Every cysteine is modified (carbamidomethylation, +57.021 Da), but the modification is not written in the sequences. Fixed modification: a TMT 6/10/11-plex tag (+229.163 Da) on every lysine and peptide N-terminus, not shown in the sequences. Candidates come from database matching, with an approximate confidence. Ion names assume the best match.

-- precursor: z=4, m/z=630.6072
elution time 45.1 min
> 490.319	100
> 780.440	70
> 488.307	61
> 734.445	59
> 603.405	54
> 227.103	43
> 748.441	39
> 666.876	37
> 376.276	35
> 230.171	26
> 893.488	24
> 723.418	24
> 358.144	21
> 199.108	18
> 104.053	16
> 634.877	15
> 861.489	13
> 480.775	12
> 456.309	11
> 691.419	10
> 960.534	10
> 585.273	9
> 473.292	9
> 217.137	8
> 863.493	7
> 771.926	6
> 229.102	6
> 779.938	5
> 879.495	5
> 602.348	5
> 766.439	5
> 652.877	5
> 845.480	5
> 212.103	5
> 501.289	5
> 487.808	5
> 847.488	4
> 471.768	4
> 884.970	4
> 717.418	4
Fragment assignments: y1 +K (376.276); y2 +N (490.319); y3 +L (603.405); y4 +M (734.445); y5 +E (863.493); y6 +P (960.534); y6 2+ (480.775); b4 2+ (488.307); b7 2+ +PME (666.876); b8 2+ +I (723.418); b9 2+ +N (780.440); b11 2+ +PE (893.488); y2-NH3 (473.292); y4-NH3 (717.418); y5-H2O (845.480); y6-H2O 2+ (471.768); b9-NH3 2+ (771.926); b11-NH3 2+ (884.970); internal-PE-CO (199.108); internal-NP (212.103); internal-PE (227.103); internal-PM (229.102); internal-PME (358.144); internal-PMEIN (585.273); imm. M (104.053); intact tag (230.171)
Potential peptides:
  M[Oxidation]QLKPMEINPEMLNK (confident, 98%)
Modifications: oxidation on M1
Molecular formula: C102[13C]12H194N23[15N]3O30S3
Intensity explained: 83%
Backbone bonds with an ion: 9 of 14
Source protein: Ubiquitin carboxyl-terminal hydrolase isozyme L1 (Uchl1, Q00981)
Protein positions: 1-15
Protein's organism: Rattus norvegicus
Observed mass: 2518.400 Da
Residues the ladder does not order: M1-K4, P5-E7

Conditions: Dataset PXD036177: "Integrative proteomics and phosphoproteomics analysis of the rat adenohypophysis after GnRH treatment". Biological source: Rattus norvegicus. The sample: material: adenohypophysis; multiplexed conditions: negative control and GnRH (gonadorelin) treated. Cleaved with trypsin. The measurements used Q Exactive HF as the mass spectrometer and HCD for fragmentation.